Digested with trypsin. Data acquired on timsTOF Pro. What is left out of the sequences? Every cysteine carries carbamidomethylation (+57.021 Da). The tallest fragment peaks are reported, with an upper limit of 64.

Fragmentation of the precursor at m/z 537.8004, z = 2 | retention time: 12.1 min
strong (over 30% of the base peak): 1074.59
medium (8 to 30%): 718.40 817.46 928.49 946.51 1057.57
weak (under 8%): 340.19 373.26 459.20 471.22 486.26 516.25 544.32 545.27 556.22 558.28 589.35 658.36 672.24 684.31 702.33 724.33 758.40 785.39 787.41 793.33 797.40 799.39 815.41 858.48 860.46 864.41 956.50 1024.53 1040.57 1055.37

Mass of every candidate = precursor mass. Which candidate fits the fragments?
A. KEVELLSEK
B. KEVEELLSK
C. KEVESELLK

Option C: KEVESELLK.

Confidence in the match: very strong
What each peak is: 340.19 is b3-NH3, 486.26 is b4, 589.35 is y5, 684.31 is b6-H2O, 702.33 is b6, 718.40 is y6, 787.41 is a7, 797.40 is b7-H2O, 815.41 is b7, 817.46 is y7, 928.49 is b8, 946.51 is y8, 1074.59 is prec